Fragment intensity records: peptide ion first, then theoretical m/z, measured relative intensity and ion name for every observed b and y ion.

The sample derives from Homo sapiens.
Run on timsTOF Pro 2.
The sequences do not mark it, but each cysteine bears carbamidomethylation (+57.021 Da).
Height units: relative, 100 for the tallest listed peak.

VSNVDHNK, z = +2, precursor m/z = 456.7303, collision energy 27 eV
m=513.242 i=100 "y(4)" | m=726.353 i=71 "y(6)" | m=813.385 i=71 "y(7)" | m=652.305 i=62 "b(6)" | m=301.151 i=61 "b(3)" | m=400.219 i=52 "b(4)" | m=612.310 i=50 "y(5)" | m=515.246 i=40 "b(5)" | m=261.156 i=37 "y(2)" | m=398.215 i=34 "y(3)"

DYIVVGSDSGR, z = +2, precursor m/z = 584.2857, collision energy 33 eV
m=677.321 i=100 "y(7)" | m=776.390 i=65 "y(8)" | m=392.182 i=53 "b(3)" | m=578.253 i=44 "y(6)" | m=279.098 i=41 "b(2)" | m=521.231 i=26 "y(5)" | m=434.199 i=23 "y(4)" | m=889.474 i=21 "y(9)" | m=491.250 i=16 "b(4)" | m=590.318 i=14 "b(5)" |
m=319.172 i=12 "y(3)" | m=232.140 i=10 "y(2)"

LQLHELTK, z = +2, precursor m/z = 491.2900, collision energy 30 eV
m=740.430 i=100 "y(6)" | m=490.287 i=73 "y(4)" | m=621.336 i=48 "b(5)" | m=835.467 i=47 "b(7)" | m=248.160 i=46 "y(2)" | m=361.245 i=43 "y(3)" | m=355.234 i=38 "b(3)" | m=242.150 i=30 "b(2)" | m=492.293 i=25 "b(4)" | m=627.346 i=24 "y(5)" |
m=868.489 i=13 "y(7)" | m=734.420 i=11 "b(6)"

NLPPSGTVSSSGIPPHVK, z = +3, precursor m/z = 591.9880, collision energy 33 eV
m=577.346 i=100 "y(5)" | m=667.341 i=93 "b(7)" | m=325.187 i=91 "b(3)" | m=773.915 i=91 "y(16)++" | m=228.134 i=55 "b(2)" | m=690.430 i=50 "y(6)" | m=747.451 i=25 "y(7)"